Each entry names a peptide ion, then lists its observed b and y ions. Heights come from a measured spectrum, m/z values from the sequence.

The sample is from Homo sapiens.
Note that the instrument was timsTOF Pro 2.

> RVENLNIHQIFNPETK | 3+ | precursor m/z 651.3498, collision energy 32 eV
248.160 = 40 y2+,
420.240 = 33 b7++,
474.256 = 39 y4+,
488.759 = 8 y8++,
488.770 = 16 b8++,
499.262 = 22 b4+,
552.799 = 100 b9++,
557.288 = 56 y9++,
588.299 = 26 y5+,
609.341 = 60 b10++,
612.346 = 27 b5+,
670.852 = 22 y11++,
682.875 = 25 b11++,
726.389 = 42 b6+,
727.394 = 28 y12++,
735.367 = 41 y6+,
739.897 = 22 b12++,
788.423 = 46 b13++,
839.473 = 44 b7+,
848.451 = 36 y7+,
852.944 = 21 b14++,
976.510 = 7 y8+,
976.532 = 14 b8+,
1104.591 = 13 b9+,
1113.569 = 7 y9+,
1217.675 = 6 b10+,
1226.653 = 6 y10+,
1478.786 = 15 b12+

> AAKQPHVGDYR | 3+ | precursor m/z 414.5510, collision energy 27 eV
317.177 = 34 b6++,
338.182 = 100 y2+,
373.683 = 26 y6++,
399.235 = 36 b4+,
422.209 = 36 y7++,
496.288 = 5 b5+,
510.231 = 21 y4+,
609.299 = 53 y5+,
633.347 = 12 b6+,
746.358 = 22 y6+,
843.411 = 24 y7+

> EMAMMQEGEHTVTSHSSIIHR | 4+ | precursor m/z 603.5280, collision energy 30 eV
312.178 = 26 y2+,
425.262 = 67 y3+,
468.754 = 88 y8++,
519.278 = 100 y9++,
625.378 = 48 y5+,
687.865 = 50 y12++,
712.410 = 64 y6+,
752.387 = 41 y13++,
845.419 = 28 y15++,
849.469 = 37 y7+,
1037.549 = 60 y9+,
1076.007 = 30 y19++,
1136.617 = 16 y10+,
1237.665 = 24 y11+

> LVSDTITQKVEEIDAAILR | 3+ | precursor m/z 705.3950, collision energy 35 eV
213.160 = 14 b2+,
300.192 = 17 b3+,
386.240 = 8 y7++,
472.324 = 25 y4+,
516.266 = 28 b5+,
543.314 = 15 b10++,
543.361 = 38 y5+,
628.864 = 26 y11++,
629.350 = 33 b6+,
658.388 = 100 y6+,
692.893 = 17 y12++,
743.417 = 16 y13++,
771.472 = 43 y7+,
799.959 = 24 y14++,
850.483 = 19 y15++,
900.515 = 37 y8+,
907.997 = 6 y16++,
951.513 = 61 y17++,
1001.047 = 6 y18++,
1029.557 = 60 y9+,
1085.620 = 6 b10+,
1128.626 = 6 y10+,
1214.663 = 13 b11+,
1256.721 = 24 y11+,
1343.705 = 6 b12+,
1485.827 = 20 y13+

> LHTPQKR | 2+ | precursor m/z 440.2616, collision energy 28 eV
251.150 = 90 b2+,
303.214 = 77 y2+,
352.198 = 100 b3+,
528.325 = 90 y4+,
629.373 = 88 y5+,
766.432 = 12 y6+

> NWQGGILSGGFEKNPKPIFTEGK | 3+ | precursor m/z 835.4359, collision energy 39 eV
429.188 = 100 b3+,
486.210 = 17 b4+,
581.293 = 15 y5+,
629.861 = 35 y11++,
656.315 = 18 b6+,
694.377 = 18 y6+,
791.430 = 71 y7+,
868.454 = 17 y16++,
1016.578 = 18 y9+,
1038.560 = 18 y20++,
1130.620 = 62 y10+

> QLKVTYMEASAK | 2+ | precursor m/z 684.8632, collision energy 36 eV
242.150 = 10 b2+,
305.182 = 64 y3+,
370.245 = 14 b3+,
376.219 = 100 y4+,
469.313 = 12 b4+,
505.262 = 80 y5+,
636.302 = 32 y6+,
733.424 = 41 b6+,
799.365 = 22 y7+,
864.465 = 16 b7+,
900.413 = 23 y8+,
993.507 = 21 b8+,
999.482 = 59 y9+,
1064.545 = 36 b9+,
1127.577 = 30 y10+

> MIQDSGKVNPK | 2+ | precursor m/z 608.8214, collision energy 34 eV
245.132 = 90 b2+,
358.208 = 18 y3+,
585.372 = 20 y5+,
632.271 = 16 b6+,
642.393 = 64 y6+,
729.425 = 90 y7+,
844.452 = 100 y8+,
972.511 = 79 y9+,
1085.595 = 20 y10+

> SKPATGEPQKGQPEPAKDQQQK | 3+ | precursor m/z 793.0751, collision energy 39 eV
384.224 = 33 b4+,
471.754 = 100 y8++,
485.272 = 18 b5+,
531.289 = 17 y4+,
584.801 = 30 y10++,
605.315 = 32 b12++,
646.315 = 13 y5+,
671.336 = 33 b7+,
741.389 = 47 y13++,
774.410 = 61 y6+,
845.448 = 17 y7+,
853.945 = 41 y15++,
896.447 = 38 b9+,
942.500 = 55 y8+,
946.977 = 61 y17++,
987.998 = 71 b19++,
997.501 = 72 y18++,
1033.019 = 30 y19++,
1052.027 = 26 b20++,
1071.543 = 32 y9+,
1081.545 = 58 y20++,
1081.564 = 95 b11+,
1168.596 = 14 y10+,
1609.829 = 45 y14+